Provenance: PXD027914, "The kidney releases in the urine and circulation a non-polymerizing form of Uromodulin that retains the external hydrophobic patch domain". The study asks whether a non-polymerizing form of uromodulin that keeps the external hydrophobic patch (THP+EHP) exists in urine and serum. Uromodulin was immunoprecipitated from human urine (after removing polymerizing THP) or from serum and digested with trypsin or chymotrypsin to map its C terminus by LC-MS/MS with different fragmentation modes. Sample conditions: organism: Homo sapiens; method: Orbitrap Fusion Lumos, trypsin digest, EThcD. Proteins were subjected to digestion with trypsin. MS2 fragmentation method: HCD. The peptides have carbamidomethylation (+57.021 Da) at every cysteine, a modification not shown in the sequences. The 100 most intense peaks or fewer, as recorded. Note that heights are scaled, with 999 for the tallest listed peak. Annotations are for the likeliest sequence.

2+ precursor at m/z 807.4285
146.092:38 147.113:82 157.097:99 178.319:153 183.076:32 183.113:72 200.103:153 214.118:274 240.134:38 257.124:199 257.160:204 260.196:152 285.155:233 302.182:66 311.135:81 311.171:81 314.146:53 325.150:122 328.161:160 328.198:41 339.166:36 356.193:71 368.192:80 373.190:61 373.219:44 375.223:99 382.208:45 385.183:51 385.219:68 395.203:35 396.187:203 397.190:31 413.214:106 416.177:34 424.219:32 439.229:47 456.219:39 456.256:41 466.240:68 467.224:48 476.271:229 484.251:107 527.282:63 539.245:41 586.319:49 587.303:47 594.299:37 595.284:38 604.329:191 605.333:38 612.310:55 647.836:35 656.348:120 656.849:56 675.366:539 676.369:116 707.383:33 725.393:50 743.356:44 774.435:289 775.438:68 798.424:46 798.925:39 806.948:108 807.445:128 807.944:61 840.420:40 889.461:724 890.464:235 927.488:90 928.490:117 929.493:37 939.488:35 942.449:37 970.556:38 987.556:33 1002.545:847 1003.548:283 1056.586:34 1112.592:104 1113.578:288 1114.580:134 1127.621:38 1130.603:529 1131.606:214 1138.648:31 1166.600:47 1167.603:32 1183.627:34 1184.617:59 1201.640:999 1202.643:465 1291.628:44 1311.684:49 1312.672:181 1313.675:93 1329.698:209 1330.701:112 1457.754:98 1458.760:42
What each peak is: 147.113 -> y1 +K; 260.196 -> y2 +L; 375.223 -> y3 +D; 476.271 -> y4 +T; 604.329 -> y5 +Q; 675.366 -> y6 +A; 774.435 -> y7 +V; 889.461 -> y8 +D; 1002.545 -> y9 +L; 1130.603 -> y10 +Q; 1201.640 -> y11 +A; 1329.698 -> y12 +Q; 1457.754 -> y14 +GA; 157.097 -> b2 +GV; 214.118 -> b3 +G; 285.155 -> b4 +A; 413.214 -> b5 +Q; 484.251 -> b6 +A; 612.310 -> b7 +Q; 725.393 -> b8 +L; 840.420 -> b9 +D; 939.488 -> b10 +V; 586.319 -> y5-H2O; 587.303 -> y5-NH3; 1112.592 -> y10-H2O; 1113.578 -> y10-NH3; 1183.627 -> y11-H2O; 1184.617 -> y11-NH3; 1311.684 -> y12-H2O; 1312.672 -> y12-NH3; 656.348 -> y12-H2O++; 395.203 -> b5-H2O; 396.187 -> b5-NH3; 466.240 -> b6-H2O; 467.224 -> b6-NH3; 594.299 -> b7-H2O; 595.284 -> b7-NH3; 707.383 -> b8-H2O; 257.160 -> a4; 385.219 -> a5; 456.256 -> a6; 798.424 -> parent-H2O++; 200.103 -> int. AQ; 257.124 -> int. GAQ; 328.161 -> int. QAQ; 356.193 -> int. VGAQ; 416.177 -> int. AQTD; 397.190 -> b5-NH3 13C; 605.333 -> y5 13C; 656.849 -> y12-H2O++ 13C; 676.369 -> y6 13C; 775.438 -> y7 13C; 798.925 -> parent-H2O++ 13C; 890.464 -> y8 13C; 1003.548 -> y9 13C; 1114.580 -> y10-NH3 13C; 1131.606 -> y10 13C; 1202.643 -> y11 13C; 1313.675 -> y12-NH3 13C; 1330.701 -> y12 13C; 1458.760 -> y14 13C
Potential peptides: {"GVGAQAQLDVAQTDLK": 0.99}
Elemental formula: C68H116N20O25
Calculated mass: 1612.8420 Da
Precursor error: +0.2 ppm
Share of listed intensity explained: 82%
Bond coverage: 14 of 15
Measured neutral mass: 1612.842 Da
Order not fixed by the main ion series: G1-V2